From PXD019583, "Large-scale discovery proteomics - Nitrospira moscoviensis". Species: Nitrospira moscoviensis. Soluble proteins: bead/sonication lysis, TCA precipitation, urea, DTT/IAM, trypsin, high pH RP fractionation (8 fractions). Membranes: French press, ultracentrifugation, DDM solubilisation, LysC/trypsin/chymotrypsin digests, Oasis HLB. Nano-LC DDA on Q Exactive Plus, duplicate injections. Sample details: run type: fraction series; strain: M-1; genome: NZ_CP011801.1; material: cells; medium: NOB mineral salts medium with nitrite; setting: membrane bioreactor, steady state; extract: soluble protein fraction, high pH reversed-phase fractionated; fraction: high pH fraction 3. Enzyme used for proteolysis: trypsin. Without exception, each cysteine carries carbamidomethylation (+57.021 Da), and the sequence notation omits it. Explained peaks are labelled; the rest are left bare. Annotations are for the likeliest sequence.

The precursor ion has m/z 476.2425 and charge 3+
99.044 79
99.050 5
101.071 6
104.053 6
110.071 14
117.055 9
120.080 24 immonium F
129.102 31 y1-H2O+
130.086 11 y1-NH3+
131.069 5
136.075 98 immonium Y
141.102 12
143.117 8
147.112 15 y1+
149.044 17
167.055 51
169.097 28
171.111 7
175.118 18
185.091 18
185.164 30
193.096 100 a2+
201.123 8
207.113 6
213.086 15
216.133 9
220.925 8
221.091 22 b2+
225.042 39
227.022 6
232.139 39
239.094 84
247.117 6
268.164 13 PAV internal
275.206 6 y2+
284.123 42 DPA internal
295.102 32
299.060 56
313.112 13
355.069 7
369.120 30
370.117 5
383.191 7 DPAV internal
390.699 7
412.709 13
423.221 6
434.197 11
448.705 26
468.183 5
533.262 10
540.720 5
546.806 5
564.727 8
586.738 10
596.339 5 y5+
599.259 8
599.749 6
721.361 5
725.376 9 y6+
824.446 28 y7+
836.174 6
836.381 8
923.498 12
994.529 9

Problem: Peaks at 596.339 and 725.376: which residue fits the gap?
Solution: The gap equals 129.037 and corresponds to glutamate (E), which has a residue mass of 129.043.

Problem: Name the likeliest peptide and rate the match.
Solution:
- GYDPAVVESFSKK (prob. 99%)

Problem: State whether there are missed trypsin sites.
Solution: 1 skipped, after K12.